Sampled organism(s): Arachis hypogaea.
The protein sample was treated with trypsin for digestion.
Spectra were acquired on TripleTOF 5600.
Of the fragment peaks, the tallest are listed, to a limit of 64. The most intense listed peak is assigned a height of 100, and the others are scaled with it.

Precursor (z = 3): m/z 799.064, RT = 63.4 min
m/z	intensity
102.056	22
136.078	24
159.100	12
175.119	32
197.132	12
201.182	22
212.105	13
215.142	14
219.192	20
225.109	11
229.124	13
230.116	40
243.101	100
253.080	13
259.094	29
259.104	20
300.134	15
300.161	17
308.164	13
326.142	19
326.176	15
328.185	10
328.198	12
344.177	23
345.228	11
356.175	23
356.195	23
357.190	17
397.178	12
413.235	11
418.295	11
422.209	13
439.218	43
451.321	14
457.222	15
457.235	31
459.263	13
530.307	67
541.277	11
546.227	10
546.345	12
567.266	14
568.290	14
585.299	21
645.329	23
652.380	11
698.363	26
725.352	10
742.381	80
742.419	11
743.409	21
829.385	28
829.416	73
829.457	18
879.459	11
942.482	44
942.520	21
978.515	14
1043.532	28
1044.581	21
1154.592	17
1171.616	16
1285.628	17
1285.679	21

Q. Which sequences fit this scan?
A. (ac)-AELTQIADLLNQTLSPDANAVR (0.99)

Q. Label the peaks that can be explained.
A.
243.10 b2
742.38 y7
829.42 y8
530.31 y5
942.48 y9
439.22 b4-H2O
175.12 y1
457.24 b4
1043.53 y10
698.36 b6
356.18 b3
356.20 internal-LNQ
645.33 y6
102.06 E immonium
585.30 b5
1154.59 y11-NH3
1285.63 y12
1171.62 y11
567.27 b5-H2O
459.26 y4
328.20 y3-NH3
345.23 y3
328.19 a3
725.35 y7-NH3